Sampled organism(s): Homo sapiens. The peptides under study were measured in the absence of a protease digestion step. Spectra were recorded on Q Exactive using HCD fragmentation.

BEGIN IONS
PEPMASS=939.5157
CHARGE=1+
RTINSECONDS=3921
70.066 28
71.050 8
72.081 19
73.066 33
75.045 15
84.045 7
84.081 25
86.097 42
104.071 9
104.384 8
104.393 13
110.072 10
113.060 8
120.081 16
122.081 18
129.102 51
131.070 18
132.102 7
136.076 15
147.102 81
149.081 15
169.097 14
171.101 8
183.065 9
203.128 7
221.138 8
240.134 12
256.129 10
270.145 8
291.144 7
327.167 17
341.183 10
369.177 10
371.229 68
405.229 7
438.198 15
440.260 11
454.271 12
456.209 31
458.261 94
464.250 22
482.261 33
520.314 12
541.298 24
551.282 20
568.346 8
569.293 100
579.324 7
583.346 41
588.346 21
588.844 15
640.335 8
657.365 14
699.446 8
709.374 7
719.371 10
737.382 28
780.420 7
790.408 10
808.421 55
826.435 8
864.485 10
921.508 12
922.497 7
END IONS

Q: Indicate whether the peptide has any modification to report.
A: Yep: cyclisation to pyroglutamate on the N-terminus.

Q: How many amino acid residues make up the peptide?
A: Residue count: 9.

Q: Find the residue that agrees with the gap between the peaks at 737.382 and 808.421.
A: The residue mass of alanine (A) is 71.037, which matches the gap of 71.039.

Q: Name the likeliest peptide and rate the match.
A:
#1 [Gln->pyro-Glu]-QEKISPAAL	99%

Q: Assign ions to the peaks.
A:
- 70.066: P immonium
- 84.045: a1
- 84.081: K-NH3 immonium
- 86.097: L/I immonium
- 132.102: y1
- 169.097: internal PA
- 240.134: internal PAA
- 256.129: internal SPA
- 327.167: internal SPAA
- 341.183: a3
- 369.177: b3
- 371.229: y4
- 458.261: y5
- 464.250: b4-H2O
- 482.261: b4
- 541.298: a5
- 551.282: b5-H2O
- 569.293: b5
- 699.446: y7
- 719.371: b7-H2O
- 737.382: b7
- 780.420: a8
- 790.408: b8-H2O
- 808.421: b8
- 921.508: prec-H2O
- 922.497: prec-NH3

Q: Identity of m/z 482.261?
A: m/z 482.261 is identified as b4, representing the first 4 residues (QEKI), charge 1+.

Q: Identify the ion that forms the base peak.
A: For m/z 569.293, the assignment is b5: the first 5 residues (QEKIS), charge 1+.